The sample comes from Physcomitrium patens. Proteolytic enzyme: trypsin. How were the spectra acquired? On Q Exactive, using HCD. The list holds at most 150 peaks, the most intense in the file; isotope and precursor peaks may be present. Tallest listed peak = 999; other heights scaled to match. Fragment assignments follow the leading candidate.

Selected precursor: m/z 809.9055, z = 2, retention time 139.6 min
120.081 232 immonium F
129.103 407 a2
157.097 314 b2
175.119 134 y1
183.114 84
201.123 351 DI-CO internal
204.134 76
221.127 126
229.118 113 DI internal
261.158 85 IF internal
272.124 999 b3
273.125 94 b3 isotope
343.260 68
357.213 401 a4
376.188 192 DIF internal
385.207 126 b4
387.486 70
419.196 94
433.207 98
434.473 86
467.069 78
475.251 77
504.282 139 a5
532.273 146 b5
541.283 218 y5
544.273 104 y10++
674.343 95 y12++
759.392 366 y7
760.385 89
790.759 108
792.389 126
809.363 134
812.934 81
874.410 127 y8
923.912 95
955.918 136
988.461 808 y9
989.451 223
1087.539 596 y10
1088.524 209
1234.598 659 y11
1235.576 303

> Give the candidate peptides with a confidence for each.
GVDIFVNDAFGTAHR (0.99)

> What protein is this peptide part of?
Phosphoglycerate kinase (LOC112281452, A9TC11), residues 215 to 229.

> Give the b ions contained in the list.
b2, b3, b4 and b5.

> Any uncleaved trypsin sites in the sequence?
None present.